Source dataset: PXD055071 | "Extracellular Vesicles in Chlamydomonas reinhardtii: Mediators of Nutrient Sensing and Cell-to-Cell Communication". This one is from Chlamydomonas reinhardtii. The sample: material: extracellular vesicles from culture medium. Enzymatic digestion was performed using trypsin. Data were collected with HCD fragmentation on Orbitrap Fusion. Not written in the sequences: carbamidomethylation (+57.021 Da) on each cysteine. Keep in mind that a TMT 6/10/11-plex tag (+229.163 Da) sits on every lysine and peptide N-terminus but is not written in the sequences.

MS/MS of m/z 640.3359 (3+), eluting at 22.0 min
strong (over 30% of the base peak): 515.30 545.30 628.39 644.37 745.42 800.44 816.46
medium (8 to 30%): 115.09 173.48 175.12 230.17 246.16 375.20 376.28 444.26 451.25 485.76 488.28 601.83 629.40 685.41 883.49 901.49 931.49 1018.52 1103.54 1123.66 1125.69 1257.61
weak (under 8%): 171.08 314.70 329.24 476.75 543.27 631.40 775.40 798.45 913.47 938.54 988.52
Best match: VDALGDTSDATVGIEAR, 99%
Molecular formula: C77[13C]4H136N21[15N]O31 | Mass error: +0.6 ppm | Cleavages seen: 16 of 16 | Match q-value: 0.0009 | Protein: Nop domain-containing protein (CHLRE_10g441400v5, A0A2K3DAI9) | Position in protein: 371-387 | Protein's organism: Chlamydomonas reinhardtii
Fragment assignments:
- 545.30: y5
- 800.44: b6
- 628.39: b4
- 644.37: y6
- 515.30: b3
- 745.42: y7
- 816.46: y8
- 685.41: b5
- 931.49: y9
- 246.16: y2
- 1103.54: b9
- 1018.52: y10
- 901.49: b7
- 444.26: b2
- 1257.61: b11-H2O
- 230.17: intact tag
- 488.28: y4
- 175.12: y1
- 375.20: y3
- 913.47: y9-H2O
- 798.45: y8-H2O
- 988.52: b8
- 329.24: b1